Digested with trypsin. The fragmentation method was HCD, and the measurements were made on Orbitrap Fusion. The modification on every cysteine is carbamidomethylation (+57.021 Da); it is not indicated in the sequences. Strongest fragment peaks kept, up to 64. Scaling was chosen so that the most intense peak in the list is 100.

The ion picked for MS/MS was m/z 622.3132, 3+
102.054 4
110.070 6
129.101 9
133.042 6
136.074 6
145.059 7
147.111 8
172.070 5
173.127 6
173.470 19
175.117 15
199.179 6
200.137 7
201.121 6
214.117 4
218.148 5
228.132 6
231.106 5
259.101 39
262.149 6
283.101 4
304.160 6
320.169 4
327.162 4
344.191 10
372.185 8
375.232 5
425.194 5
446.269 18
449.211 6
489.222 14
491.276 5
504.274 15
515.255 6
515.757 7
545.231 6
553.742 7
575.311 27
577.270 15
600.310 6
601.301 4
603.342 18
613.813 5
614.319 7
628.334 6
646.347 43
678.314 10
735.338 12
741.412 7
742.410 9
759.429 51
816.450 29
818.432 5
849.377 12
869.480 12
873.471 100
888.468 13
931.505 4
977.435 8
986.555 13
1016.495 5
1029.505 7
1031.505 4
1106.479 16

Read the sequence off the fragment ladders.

Precursor (3+) at m/z 622.3132: neutral mass 1863.918 Da.

y ions: C-terminus first, starting mass water plus a proton (19.018):
y1 175.117: +156.099 = R
y2 262.149: +87.032 = S
y3 375.232: +113.083 = L/I
y4 446.269: +71.037 = A
y5 575.311: +129.042 = E
y6 646.347: +71.036 = A
y7 759.429: +113.082 = L/I
y8 888.468: +129.039 = E
Subtracting the last y ion from MH+: 976.46 = a gap that this step does not resolve

b ladder from the N-terminus, baseline proton = 1.007:
b2 320.169: +319.162 = possibly R + Y
b3 449.211: +129.042 = E
b4 577.270: +128.059 = Q
b5 678.314: +101.044 = T
b6 735.338: +57.024 = G
b7 849.377: +114.039 = N
b8 977.435: +128.058 = Q
b9 1106.479: +129.044 = E

Together the steps give <gap 319.162>EQTGNQELAEALSR, with each open stretch written as its mass. Each L may be isoleucine.

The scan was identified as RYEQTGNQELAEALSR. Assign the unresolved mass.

RY weighs 319.164, for the gap of 319.162.
Total: 1863.908 Da calculated, 1863.918 Da from the precursor.

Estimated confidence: near certain
Fragment assignments: 102.054 = imm. E, 136.074 = imm. Y, 172.070 = internal GN, 173.127 = internal LS-CO, 175.117 = y1, 201.121 = internal LS, 262.149 = y2, 320.169 = b2, 375.232 = y3, 425.194 = b7++, 446.269 = y4, 449.211 = b3, 489.222 = b8++, 545.231 = b9-NH3++, 553.742 = b9++, 575.311 = y5, 577.270 = b4, 628.334 = y6-H2O, 646.347 = y6, 678.314 = b5, 735.338 = b6, 742.410 = y7-NH3, 759.429 = y7, 849.377 = b7, 888.468 = y8, 977.435 = b8, 1106.479 = b9
Likely interfering peptide: SGNLGGGVVSIER, 2+, precursor 622.83. Ions: 145.059 = b2, 259.101 = b3, 304.160 = y2, 372.185 = b4, 504.274 = y4, 603.342 = y5, 816.450 = y8, 873.471 = y9, 986.555 = y10